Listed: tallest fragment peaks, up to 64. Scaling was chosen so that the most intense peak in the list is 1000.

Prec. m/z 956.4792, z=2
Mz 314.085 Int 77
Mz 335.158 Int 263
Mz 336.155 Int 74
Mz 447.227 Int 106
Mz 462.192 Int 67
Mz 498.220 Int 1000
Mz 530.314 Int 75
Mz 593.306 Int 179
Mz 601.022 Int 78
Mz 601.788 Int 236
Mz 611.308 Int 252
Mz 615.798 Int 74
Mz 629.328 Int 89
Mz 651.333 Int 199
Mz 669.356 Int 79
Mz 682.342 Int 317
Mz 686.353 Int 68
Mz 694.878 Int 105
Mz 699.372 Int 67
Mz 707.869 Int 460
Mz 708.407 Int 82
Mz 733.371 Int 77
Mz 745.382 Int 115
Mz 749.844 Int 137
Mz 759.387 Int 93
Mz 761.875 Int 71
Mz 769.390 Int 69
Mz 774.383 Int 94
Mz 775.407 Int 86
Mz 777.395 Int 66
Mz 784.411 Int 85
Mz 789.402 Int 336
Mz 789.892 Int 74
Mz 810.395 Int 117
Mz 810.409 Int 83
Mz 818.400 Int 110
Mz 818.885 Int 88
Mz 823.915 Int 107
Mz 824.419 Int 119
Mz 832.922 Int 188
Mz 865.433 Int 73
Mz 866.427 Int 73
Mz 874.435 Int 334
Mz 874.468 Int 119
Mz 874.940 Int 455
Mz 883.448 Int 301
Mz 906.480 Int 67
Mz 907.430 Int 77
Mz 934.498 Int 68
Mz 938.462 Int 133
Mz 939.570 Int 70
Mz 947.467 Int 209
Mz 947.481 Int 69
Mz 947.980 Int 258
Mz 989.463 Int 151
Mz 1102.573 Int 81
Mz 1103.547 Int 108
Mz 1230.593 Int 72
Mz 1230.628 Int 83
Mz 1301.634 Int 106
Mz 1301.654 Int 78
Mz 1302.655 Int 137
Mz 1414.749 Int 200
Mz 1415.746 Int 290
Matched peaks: 335.158 y3 | 498.220 y4 | 611.308 y5 | 682.342 y6 | 810.395 y7 | 777.395 y13++ | 759.387 b7 | 989.463 b9 | 1102.573 b10 | 1230.628 b11 | 615.798 b11++ | 1301.654 b12 | 651.333 b12++ | 1414.749 b13 | 707.869 b13++ | 789.402 b14++ | 832.922 b15++ | 883.448 b16++ | 823.915 b15-H2O++ | 824.419 b15-NH3++ | 874.435 b16-H2O++ | 874.940 b16-NH3++ | 947.467 precursor-H2O++ | 947.980 precursor-NH3++ | 1415.746 b13 iso1
Likeliest peptide: VSGDRPFTEIQAIYSTQ
Confidence: confident, 99%
Modified residues: none
Chemical formula: C84H130N22O29
Calculated mass: 1910.9374 Da
Cleavages seen: 10 of 16
Observed mass: 1910.944 Da
Specificity: one end was not made by the enzyme

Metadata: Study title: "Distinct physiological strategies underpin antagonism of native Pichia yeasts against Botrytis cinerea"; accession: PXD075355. The study's record names Pichia kudriavzevii and Pichia kluyveri. Tryptic peptides (200 ng) separated on nanoElute C18 column with 20-min gradient; timsTOF Pro 2, DDA-PASEF, m/z 100–1700, label-free; identification with PEAKS. Conditions of this sample: material: cells from culture; treatment: mono-culture. The proteins had been digested by trypsin. Tandem mass spectra were obtained on timsTOF Pro.